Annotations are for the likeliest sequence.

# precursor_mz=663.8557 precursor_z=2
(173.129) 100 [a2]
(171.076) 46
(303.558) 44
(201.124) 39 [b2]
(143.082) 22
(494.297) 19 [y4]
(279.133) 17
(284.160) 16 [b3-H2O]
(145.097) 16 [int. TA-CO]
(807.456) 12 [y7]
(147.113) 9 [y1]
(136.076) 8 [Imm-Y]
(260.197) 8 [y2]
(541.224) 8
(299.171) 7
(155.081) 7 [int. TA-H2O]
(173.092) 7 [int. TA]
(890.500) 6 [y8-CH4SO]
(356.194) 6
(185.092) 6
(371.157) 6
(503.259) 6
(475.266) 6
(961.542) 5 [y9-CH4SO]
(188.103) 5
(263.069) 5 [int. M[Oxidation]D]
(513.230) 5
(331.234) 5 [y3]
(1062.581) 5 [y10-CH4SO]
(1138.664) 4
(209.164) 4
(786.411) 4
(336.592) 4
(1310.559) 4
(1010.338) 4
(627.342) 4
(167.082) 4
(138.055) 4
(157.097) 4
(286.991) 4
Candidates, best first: {"TVTAM[Oxidation]DVVYALK": "85%"}
Modifications: oxidation on M5 | Elemental formula: C59H99N13O19S | Calculated mass: 1325.6901 Da | Intensity explained: 54% | Bonds covered: 6 of 11 | Residues whose order the peaks leave open: T1-V2, T3-M5, D6-V8

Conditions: Material from Equus caballus was analysed. Sample details: material: dentin. Protease: trypsin. The mass spectrometer was Q Exactive HF.